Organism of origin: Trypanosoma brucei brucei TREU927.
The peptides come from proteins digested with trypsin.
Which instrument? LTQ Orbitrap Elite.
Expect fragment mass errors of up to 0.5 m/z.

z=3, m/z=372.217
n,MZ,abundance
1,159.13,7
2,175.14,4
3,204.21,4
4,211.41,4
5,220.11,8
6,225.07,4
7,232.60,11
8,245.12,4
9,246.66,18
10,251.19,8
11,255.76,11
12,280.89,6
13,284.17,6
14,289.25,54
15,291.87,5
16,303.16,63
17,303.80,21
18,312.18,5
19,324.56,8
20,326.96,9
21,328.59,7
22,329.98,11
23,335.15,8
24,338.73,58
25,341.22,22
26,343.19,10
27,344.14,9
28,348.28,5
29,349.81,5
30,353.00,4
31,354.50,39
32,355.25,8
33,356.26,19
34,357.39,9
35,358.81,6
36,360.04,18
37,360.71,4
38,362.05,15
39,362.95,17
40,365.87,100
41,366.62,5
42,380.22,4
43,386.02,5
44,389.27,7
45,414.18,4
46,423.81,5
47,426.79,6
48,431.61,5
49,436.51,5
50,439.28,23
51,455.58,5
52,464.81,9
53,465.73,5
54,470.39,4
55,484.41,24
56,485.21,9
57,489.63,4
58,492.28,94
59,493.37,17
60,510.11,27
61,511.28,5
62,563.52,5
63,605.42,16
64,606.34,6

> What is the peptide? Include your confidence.
  LHGALLATYR: 99%

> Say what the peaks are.
175.14 (y1), 246.66 (b5++), 251.19 (b2), 255.76 (y4++), 303.16 (b6++), 338.73 (b7++), 439.28 (y3), 492.28 (b5), 493.37 (b5 M+1), 510.11 (y4), 511.28 (y4 M+1), 605.42 (b6), 606.34 (b6 M+1)